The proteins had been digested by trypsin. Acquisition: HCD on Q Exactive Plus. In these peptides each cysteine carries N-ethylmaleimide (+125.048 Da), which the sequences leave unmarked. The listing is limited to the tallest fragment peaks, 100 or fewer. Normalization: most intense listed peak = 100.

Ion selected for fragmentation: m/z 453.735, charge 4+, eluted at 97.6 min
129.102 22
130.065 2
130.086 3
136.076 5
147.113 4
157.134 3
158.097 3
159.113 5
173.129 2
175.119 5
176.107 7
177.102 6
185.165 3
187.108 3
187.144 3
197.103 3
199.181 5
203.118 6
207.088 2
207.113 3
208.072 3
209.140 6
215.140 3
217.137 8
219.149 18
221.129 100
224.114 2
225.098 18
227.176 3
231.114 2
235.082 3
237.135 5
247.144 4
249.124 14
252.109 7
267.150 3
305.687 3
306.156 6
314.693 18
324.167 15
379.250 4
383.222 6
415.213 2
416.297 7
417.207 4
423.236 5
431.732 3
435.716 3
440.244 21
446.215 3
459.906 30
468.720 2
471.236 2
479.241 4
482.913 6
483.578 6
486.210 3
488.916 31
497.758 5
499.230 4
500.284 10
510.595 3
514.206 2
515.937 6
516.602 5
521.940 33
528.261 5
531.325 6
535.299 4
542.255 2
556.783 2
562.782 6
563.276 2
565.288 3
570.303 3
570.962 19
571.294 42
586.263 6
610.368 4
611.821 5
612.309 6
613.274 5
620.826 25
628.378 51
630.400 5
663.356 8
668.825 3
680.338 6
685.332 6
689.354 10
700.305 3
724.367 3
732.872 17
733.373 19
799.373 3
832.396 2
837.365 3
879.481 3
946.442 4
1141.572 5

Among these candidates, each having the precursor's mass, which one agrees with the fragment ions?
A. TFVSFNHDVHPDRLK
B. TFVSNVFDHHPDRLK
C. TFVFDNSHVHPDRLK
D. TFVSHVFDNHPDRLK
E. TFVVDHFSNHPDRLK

Choice D, TFVSHVFDNHPDRLK.

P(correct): 0.99
Assignments: 147.11 [y1], 416.30 [y3], 531.33 [y4], 628.38 [y5], 314.69 [y5 2+], 383.22 [y6 2+], 879.48 [y7], 440.24 [y7 2+], 497.76 [y8 2+], 1141.57 [y9], 571.29 [y9 2+], 620.83 [y10 2+], 689.35 [y11 2+], 459.91 [y11 3+], 732.87 [y12 2+], 488.92 [y12 3+], 521.94 [y13 3+], 570.96 [y14 3+], 249.12 [b2], 129.10 [y1-H2O], 130.09 [y1-NH3], 610.37 [y5-H2O], 305.69 [y5-H2O 2+], 431.73 [y7-NH3 2+], 562.78 [y9-NH3 2+], 611.82 [y10-H2O 2+], 612.31 [y10-NH3 2+], 231.11 [b2-H2O], 221.13 [a2], 159.11 [int(VS-CO)], 187.11 [int(VS)], 197.10 [int(SH-CO)], 207.09 [int(SH-H2O)], 209.14 [int(HV-CO)], 219.15 [int(FV-CO)], 224.11 [int(NH-CO)], 225.10 [int(SH)], 237.14 [int(HV)], 247.14 [int(FV)], 252.11 [int(NH)], 306.16 [int(VSH-H2O)], 324.17 [int(VSH)], 423.24 [int(VSHV)], 471.24 [int(FVSH)], 499.23 [int(HVFD)], 514.21 [int(FDNH)], 733.37 [y12 2+ 13C]